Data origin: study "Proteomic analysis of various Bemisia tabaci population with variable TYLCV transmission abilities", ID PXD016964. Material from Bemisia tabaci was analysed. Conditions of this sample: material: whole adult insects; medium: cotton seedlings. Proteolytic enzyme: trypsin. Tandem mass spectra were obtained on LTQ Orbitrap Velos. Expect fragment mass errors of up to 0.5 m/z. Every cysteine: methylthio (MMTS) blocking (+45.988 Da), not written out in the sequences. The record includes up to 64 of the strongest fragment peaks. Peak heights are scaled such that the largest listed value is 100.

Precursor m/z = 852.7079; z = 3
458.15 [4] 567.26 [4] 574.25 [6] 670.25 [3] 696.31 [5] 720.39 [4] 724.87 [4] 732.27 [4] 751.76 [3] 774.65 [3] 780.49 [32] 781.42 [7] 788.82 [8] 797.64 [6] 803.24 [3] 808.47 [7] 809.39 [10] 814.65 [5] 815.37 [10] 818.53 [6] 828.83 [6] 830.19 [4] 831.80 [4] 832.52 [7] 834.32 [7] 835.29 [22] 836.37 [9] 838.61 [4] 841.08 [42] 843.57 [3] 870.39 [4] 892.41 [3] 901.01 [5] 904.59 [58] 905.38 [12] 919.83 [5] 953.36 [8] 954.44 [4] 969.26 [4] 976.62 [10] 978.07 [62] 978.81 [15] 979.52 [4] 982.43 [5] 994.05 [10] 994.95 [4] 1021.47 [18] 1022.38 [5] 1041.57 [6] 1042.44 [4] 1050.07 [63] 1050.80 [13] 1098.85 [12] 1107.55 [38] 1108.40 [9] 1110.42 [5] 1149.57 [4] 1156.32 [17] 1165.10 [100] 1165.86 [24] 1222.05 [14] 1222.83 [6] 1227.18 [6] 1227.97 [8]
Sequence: LNDDGSFTFGYEAADGSFKEETR 99%
Molecular formula: C111H158N28O42
Mass error: -2.7 ppm
Share of listed intensity explained: 53%
Bond coverage: 10 of 22
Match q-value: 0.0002
Taxon: Bemisia tabaci
Measured neutral mass: 2555.102 Da
Peak labels:
  458.15 b4+
  732.27 b7-NH3+
  780.49 y14++
  809.39 y6+
  815.37 y22+++
  904.59 y16++
  953.36 y8+
  954.44 y8+ isotope
  978.07 y17++
  1021.47 y18++
  1050.07 y19++
  1107.55 y20++
  1165.10 y21++
  1222.05 y22++